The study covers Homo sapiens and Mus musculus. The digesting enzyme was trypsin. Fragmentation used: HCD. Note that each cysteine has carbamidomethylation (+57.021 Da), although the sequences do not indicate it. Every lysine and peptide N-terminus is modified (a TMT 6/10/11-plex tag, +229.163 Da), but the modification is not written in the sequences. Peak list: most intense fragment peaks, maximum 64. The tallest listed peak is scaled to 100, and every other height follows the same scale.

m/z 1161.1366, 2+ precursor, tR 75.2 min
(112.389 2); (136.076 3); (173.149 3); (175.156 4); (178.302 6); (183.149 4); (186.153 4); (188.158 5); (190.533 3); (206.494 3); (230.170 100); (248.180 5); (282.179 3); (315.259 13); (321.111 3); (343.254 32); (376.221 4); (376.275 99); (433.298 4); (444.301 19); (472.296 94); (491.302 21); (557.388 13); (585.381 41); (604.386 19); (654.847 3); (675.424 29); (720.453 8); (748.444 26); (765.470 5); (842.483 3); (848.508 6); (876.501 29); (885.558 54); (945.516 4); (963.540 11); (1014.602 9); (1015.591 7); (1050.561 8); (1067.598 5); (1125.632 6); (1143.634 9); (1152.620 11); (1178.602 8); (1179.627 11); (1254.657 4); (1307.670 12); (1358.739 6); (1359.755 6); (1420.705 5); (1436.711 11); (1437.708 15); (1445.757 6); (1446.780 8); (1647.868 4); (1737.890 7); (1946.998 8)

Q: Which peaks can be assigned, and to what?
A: 136.076 -> Y immonium, 230.170 -> intact tag, 282.179 -> internal-PIA, 315.259 -> a1, 343.254 -> b1, 376.275 -> y1, 444.301 -> a2, 472.296 -> b2, 491.302 -> y2, 557.388 -> a3, 585.381 -> b3, 604.386 -> y3, 675.424 -> y4, 720.453 -> a4, 748.444 -> b4, 848.508 -> a5, 876.501 -> b5, 885.558 -> y6, 945.516 -> b6-H2O, 963.540 -> b6, 1014.602 -> y7, 1050.561 -> b7, 1125.632 -> y8-H2O, 1143.634 -> y8, 1152.620 -> prec-NH3²⁺, 1307.670 -> b9, 1358.739 -> y10, 1436.711 -> b10, 1437.708 -> b10 M+1, 1445.757 -> y11

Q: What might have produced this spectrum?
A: LEIYQSSQEEPIALDK
Conf.: 99%
Not ruled out: none in contention

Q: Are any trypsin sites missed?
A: No site was missed.